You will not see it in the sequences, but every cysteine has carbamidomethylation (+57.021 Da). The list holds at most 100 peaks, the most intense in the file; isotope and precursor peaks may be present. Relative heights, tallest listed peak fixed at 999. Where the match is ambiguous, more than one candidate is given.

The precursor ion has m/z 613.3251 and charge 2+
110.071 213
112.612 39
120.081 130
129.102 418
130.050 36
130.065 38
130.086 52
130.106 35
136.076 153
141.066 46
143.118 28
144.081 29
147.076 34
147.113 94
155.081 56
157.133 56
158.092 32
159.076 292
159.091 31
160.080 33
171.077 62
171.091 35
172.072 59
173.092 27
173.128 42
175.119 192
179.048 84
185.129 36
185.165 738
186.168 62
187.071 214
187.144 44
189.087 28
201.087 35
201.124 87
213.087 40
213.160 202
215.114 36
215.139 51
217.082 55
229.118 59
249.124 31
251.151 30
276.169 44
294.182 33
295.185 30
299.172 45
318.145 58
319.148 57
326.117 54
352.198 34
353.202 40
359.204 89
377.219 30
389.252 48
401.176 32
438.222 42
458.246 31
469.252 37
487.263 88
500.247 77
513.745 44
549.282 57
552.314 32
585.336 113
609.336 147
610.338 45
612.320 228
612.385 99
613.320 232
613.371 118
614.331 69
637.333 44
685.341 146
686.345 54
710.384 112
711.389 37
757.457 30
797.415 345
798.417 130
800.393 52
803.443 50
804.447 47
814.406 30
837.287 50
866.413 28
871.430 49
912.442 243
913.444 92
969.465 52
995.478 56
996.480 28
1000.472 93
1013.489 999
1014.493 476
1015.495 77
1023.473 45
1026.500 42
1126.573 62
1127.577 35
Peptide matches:
1. VITDSTGYITR: 0.99
Theoretical neutral mass: 1224.6350 Da | Error: +0.5 ppm
Fragment ions:
175.119: y_1
276.169: y_2
389.252: y_3
552.314: y_4
609.336: y_5
710.384: y_6
797.415: y_7
912.442: y_8
1013.489: y_9
1126.573: y_10
213.160: b_2
158.092: y_1-NH3
995.478: y_9-H2O
185.165: a_2
141.066: int(TG-H2O)
159.076: int(TG)
171.077: int(ST-H2O)
187.144: int(IT-CO)
189.087: int(ST)
215.139: int(IT)
217.082: int(TD)
136.076: imm(Y)
160.080: int(TG) M+1
186.168: a_2 M+1
610.338: y_5 M+1
711.389: y_6 M+1
798.417: y_7 M+1
913.444: y_8 M+1
996.480: y_9-H2O M+1
1014.493: y_9 M+1
1015.495: y_9 M+2
1127.577: y_10 M+1

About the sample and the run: Enzyme used for proteolysis: trypsin. MS/MS on Orbitrap Exploris 480, fragmentation by HCD.